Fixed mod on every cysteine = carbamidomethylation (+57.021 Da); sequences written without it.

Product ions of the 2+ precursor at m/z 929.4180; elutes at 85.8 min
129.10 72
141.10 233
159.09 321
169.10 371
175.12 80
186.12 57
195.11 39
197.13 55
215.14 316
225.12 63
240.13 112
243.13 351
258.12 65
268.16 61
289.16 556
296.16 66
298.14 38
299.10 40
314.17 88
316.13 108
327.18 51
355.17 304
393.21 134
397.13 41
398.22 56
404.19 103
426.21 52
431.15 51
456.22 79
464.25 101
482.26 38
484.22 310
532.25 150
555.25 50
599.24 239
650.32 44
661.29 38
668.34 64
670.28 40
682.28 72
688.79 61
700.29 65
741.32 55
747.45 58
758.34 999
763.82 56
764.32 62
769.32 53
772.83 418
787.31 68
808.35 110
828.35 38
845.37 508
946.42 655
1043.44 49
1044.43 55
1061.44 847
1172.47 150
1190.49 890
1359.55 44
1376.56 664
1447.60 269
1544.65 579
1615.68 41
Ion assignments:
y_1: 175.12
y_2: 289.16
y_3: 404.19
y_4: 532.25
y_5: 661.29
y_6: 758.34
y_7: 845.37
y_8: 946.42
y_9: 1061.44
y_10: 1190.49
y_11: 1376.56
y_11++: 688.79
y_12: 1447.60
y_13: 1544.65
y_13++: 772.83
y_14++: 808.35
b_2: 243.13
b_3: 314.17
b_5: 482.26
b_6: 668.34
y_6-NH3: 741.32
y_7-NH3: 828.35
y_9-H2O: 1043.44
y_9-NH3: 1044.43
y_10-H2O: 1172.47
y_11-NH3: 1359.55
y_13-H2O++: 763.82
y_13-NH3++: 764.32
b_2-H2O: 225.12
b_3-H2O: 296.16
b_4-H2O: 393.21
b_5-H2O: 464.25
b_6-H2O: 650.32
a_2: 215.14
int(AP-CO): 141.10
int(AP): 169.10
int(APA): 240.13
int(AW): 258.12
int(WE): 316.13
int(PAW): 355.17
int(APAW): 426.21
int(WED): 431.15
int(PAWE): 484.22
int(PAWED): 599.24
int(PAWEDT): 700.29
imm W: 159.09
Suggested sequence: ELAPAWEDTSPEQDNR (high)
Elemental formula: C78H116N22O31; Explained intensity: 92%; Bonds covered: 14 of 15; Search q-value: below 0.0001; Precursor neutral mass: 1856.821 Da; Order taken from the database: E1-L2

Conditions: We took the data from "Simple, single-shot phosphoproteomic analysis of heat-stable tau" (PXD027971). Organisms in this study: Macaca mulatta and Rattus norvegicus. Peptides were generated by digestion with trypsin. Instrument | Q Exactive.